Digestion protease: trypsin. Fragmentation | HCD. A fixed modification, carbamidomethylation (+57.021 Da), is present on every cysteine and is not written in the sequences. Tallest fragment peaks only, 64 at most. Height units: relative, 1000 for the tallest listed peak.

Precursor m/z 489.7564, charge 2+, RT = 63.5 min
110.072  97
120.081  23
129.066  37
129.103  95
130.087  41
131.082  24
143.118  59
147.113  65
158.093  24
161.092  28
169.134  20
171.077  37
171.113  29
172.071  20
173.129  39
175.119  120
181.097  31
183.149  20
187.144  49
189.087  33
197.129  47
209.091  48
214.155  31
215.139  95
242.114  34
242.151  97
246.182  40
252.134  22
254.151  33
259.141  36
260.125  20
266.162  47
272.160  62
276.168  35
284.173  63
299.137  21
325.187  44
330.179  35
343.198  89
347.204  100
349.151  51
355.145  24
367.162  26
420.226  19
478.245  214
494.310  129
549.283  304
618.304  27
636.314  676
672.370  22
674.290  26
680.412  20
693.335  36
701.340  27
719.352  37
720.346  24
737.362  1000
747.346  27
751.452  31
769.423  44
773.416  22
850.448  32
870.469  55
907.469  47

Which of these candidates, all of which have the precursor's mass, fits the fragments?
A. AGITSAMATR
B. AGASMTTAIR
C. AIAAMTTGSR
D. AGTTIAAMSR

A, peptide AGITSAMATR.

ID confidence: confident, 99%
Marked peaks:
  737.362 y7+
  636.314 y6+
  549.283 y5+
  478.245 y4+
  175.119 y1+
  347.204 y3+
  242.151 b3+
  215.139 int(IT)
  343.198 b4+
  272.160 int(GIT)
  143.118 int(GI-CO)
  187.144 int(IT-CO)
  197.129 int(IT-H2O)
  907.469 y9+
  325.187 b4-H2O+
  129.066 b2+
  719.352 y7-H2O+
  171.077 int(TS-H2O)
  259.141 y2-NH3+
  330.179 y3-NH3+
  276.168 y2+
  242.114 int(TSA-H2O)
  189.087 int(TS)
  254.151 int(GIT-H2O)
  850.448 y8+
  214.155 a3+
  171.113 int(GI)
  161.092 int(TS-CO)
  618.304 y6-H2O+
  158.093 y1-NH3+
  260.125 int(TSA)